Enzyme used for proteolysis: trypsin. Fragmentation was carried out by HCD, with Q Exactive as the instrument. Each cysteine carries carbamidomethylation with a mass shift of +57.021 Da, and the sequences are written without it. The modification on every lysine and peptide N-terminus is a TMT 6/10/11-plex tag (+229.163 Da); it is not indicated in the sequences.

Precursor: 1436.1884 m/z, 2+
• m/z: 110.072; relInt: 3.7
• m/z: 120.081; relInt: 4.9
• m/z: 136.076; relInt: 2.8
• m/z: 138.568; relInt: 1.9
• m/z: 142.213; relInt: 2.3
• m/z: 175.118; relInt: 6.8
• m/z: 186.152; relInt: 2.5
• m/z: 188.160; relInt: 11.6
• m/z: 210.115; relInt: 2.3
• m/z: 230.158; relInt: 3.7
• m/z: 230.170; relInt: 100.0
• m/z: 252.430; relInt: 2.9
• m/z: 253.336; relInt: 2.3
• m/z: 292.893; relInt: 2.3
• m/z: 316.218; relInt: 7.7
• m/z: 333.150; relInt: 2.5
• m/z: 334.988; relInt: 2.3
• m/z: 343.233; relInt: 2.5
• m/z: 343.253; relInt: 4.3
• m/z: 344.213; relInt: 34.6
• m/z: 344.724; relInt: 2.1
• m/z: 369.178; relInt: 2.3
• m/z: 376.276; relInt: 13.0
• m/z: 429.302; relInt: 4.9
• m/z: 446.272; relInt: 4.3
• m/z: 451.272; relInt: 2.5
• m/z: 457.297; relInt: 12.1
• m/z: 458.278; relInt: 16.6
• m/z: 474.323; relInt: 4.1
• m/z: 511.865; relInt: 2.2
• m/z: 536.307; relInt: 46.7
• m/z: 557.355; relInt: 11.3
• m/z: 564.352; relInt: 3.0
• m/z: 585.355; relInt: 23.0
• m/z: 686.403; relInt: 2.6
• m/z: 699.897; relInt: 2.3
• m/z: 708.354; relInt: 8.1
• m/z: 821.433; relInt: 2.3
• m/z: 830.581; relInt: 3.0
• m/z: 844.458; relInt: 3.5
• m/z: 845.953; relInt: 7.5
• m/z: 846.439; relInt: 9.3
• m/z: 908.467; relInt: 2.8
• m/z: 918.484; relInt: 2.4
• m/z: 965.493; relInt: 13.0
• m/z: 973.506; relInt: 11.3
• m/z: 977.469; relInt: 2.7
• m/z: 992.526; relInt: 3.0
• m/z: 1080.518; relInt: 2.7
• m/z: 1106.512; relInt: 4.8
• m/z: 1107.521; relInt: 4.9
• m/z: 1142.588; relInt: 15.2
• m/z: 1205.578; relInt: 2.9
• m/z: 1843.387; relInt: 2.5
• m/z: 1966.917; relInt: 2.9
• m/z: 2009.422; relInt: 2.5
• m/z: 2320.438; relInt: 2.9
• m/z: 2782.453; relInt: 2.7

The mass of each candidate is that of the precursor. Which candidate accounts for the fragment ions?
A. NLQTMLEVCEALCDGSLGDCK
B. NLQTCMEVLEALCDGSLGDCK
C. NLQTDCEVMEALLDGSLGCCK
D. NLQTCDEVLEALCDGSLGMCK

Best fit: B

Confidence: high, 99%
Ions assigned: {"230.170": "intact tag", "316.218": "a(1)", "344.213": "b(1)", "376.276": "y(1)", "429.302": "a(2)", "457.297": "b(2)", "536.307": "y(2)", "557.355": "a(3)", "585.355": "b(3)", "686.403": "b(4)", "708.354": "y(4)", "821.433": "y(5)", "846.439": "b(5)", "908.467": "y(6)", "965.493": "y(7)", "977.469": "b(6)", "1080.518": "y(8)", "1106.512": "b(7)", "1107.521": "b(7) 13C", "1205.578": "b(8)"}